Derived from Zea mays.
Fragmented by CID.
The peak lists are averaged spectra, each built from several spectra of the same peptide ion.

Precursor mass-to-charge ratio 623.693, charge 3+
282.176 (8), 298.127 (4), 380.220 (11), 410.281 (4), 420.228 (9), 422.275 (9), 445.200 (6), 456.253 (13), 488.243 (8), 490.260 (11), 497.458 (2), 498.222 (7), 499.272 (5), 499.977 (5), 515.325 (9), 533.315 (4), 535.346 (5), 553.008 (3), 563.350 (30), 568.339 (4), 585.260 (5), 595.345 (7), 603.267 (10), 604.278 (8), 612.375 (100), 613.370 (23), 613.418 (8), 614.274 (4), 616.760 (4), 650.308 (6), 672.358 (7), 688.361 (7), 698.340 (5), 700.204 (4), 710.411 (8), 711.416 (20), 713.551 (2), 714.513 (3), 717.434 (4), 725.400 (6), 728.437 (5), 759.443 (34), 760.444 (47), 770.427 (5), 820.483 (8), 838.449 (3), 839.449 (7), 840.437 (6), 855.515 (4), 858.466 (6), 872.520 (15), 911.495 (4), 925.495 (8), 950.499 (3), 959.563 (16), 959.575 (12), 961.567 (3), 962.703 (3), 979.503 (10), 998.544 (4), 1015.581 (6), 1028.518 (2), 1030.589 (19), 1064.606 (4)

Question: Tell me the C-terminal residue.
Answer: R, that is, arginine.

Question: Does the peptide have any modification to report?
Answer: No modifications to list.

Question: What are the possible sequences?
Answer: PALLPAFEASLFPVLQR
ID confidence: 99%

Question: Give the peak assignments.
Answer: 515.325: y4; 612.375: y5; 759.443: y6; 380.220: y6^2; 872.520: y7; 959.563: y8; 1030.589: y9; 282.176: b3; 563.350: b6; 710.411: b7; 839.449: b8; 595.345: y5-NH3; 855.515: y7-NH3; 979.503: b10-H2O; 535.346: a6; 445.200: internal-PAFE; 603.267: internal-PAFEAS; 613.370: y5 isotope